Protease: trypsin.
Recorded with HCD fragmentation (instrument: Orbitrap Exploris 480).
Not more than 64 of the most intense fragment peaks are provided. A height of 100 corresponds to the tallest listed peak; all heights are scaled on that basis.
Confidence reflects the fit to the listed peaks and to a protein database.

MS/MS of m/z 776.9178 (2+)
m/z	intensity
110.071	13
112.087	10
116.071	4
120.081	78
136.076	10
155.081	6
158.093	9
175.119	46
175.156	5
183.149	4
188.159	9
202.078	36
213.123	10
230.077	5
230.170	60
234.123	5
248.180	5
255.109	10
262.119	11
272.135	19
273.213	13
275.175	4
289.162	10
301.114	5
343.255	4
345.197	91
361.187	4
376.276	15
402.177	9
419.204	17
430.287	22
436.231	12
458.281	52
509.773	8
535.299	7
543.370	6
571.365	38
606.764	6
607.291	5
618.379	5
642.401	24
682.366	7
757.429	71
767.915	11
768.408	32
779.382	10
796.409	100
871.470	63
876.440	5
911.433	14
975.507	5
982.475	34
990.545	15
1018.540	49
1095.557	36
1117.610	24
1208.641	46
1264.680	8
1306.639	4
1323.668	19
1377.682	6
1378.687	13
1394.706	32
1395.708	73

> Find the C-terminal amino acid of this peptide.
Arginine, i.e. R.

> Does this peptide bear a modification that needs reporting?
The answer is yes: a TMT 6/10/11-plex tag on the N-terminus and deamidation on N5.

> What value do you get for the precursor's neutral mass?
It is 1551.821 Da, since (m/z − 1.00728) × 2 gives that value.

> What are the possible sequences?
  [+229.1629]-DILAN[+0.9840]NFVFNR: 0.99

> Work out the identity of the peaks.
112.087 (immonium R-NH3), 120.081 (immonium F), 158.093 (y(1)-NH3+), 175.119 (y(1)+), 230.077 (int N[+0.9840]N), 230.170 (whole tag), 234.123 (int NF-CO), 262.119 (int NF), 272.135 (y(2)-NH3+), 289.162 (y(2)+), 301.114 (int AN[+0.9840]N), 345.197 (b(1)+), 361.187 (int NFV), 419.204 (y(3)-NH3+), 430.287 (a(2)+), 436.231 (y(3)+), 458.281 (b(2)+), 535.299 (y(4)+), 543.370 (a(3)+), 571.365 (b(3)+), 642.401 (b(4)+), 682.366 (y(5)+), 757.429 (b(5)+), 767.915 (p-H2O++), 768.408 (p-NH3++), 779.382 (y(6)-NH3+), 796.409 (y(6)+), 871.470 (b(6)+), 911.433 (y(7)+), 982.475 (y(8)+), 990.545 (a(7)+), 1018.540 (b(7)+), 1095.557 (y(9)+), 1117.610 (b(8)+), 1208.641 (y(10)+), 1264.680 (b(9)+)

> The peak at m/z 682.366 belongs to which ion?
m/z 682.366 represents y(5)+, namely the last 5 residues (FVFNR), charge 1+.

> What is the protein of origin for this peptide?
Gliding motility protein GldN (gldN, A0ABM8KCQ4, Chryseobacterium gambrini), residues 236 to 246.

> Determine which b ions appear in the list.
b1, b2, b3, b4, b5, b6, b7, b8 and b9.